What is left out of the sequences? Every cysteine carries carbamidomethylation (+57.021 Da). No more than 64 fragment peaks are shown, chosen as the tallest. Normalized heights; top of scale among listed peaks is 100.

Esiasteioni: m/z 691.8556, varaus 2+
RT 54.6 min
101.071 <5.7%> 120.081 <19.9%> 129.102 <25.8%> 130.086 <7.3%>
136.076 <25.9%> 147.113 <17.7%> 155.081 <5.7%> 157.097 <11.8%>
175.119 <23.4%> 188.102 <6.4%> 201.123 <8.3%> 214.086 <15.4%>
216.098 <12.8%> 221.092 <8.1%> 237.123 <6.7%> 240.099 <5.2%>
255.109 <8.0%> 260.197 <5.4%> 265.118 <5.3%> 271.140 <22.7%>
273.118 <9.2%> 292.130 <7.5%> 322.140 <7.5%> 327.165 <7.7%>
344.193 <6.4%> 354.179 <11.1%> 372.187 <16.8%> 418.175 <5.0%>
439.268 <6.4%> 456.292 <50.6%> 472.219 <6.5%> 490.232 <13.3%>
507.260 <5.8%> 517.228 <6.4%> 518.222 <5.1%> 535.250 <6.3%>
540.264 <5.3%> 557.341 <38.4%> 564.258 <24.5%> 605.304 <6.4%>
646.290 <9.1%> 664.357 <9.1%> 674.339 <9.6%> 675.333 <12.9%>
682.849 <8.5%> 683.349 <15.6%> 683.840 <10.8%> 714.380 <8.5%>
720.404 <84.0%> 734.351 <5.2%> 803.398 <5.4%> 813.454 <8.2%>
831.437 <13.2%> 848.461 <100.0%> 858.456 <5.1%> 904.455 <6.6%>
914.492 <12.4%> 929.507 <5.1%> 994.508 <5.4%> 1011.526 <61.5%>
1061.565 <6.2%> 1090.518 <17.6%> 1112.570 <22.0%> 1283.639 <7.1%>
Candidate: VGNTYQYTPAIR - secure, 99%
Modified residues: none | Elemental formula: C62H95N17O19 | Error: -1.7 ppm | Bond coverage: 9 of 11 | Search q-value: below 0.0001 | Precursor neutral mass: 1381.697 Da | Residues whose order the peaks leave open: P9-I11
Labelled peaks:
848.461  y7
720.404  y6
1011.526  y8
456.292  y4
557.341  y5
136.076  Y immonium
129.102  a2
175.119  y1
271.140  b3
1112.570  y9
372.187  b4
683.349  parent-NH3++
490.232  internal QYTP
831.437  y7-NH3
216.098  internal NT
157.097  b2
354.179  b4-H2O
273.118  internal GNT
682.849  parent-H2O++
255.109  internal GNT-H2O
292.130  internal YQ
1283.639  y11
237.123  internal TY-CO
605.304  y10-NH3++
439.268  y4-NH3
188.102  internal NT-CO
344.193  a4
535.250  b5
101.071  Q immonium
265.118  internal TY
518.222  b5-NH3

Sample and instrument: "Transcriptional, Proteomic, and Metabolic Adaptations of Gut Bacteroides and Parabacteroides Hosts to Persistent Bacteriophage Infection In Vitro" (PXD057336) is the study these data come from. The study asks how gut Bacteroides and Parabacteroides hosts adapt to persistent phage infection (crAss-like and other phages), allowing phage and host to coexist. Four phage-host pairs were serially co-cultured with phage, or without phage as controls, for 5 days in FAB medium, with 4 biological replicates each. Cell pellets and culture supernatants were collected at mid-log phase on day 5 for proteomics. For digestion, trypsin was used. Acquisition: HCD on Orbitrap Exploris 480.